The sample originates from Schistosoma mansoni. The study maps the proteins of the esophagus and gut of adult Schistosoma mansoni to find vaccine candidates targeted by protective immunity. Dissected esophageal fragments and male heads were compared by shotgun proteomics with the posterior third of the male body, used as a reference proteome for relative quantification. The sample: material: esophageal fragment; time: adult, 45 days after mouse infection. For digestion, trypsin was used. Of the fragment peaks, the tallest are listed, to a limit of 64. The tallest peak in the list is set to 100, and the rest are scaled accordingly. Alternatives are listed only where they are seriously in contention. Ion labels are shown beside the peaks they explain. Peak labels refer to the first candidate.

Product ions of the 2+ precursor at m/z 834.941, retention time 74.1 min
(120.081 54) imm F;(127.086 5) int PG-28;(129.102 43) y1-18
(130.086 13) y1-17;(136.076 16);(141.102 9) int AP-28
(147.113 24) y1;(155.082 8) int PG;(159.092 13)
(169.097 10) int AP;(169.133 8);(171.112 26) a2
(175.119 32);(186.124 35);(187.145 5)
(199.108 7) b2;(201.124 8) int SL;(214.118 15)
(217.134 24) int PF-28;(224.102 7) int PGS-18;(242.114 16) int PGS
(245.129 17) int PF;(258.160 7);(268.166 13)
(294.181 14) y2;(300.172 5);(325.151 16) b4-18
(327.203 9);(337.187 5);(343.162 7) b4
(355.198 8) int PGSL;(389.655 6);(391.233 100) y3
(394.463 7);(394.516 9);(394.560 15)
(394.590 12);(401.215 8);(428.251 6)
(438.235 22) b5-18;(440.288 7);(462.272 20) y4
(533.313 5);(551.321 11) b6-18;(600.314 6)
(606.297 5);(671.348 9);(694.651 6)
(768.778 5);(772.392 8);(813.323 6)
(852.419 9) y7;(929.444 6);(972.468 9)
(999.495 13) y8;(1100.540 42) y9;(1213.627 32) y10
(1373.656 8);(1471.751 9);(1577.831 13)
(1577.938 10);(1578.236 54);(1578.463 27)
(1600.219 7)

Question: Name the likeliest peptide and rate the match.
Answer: TPGSLLTFENFAPFK
Reliability: probable
Runners-up: -

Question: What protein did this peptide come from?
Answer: Nuclear pore membrane glycoprotein gp210-related (A0A3Q0KNR4), residues 1985 to 1999.

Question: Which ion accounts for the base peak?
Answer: m/z 391.233 is due to y3, that is, the last 3 residues (PFK), charge 1+.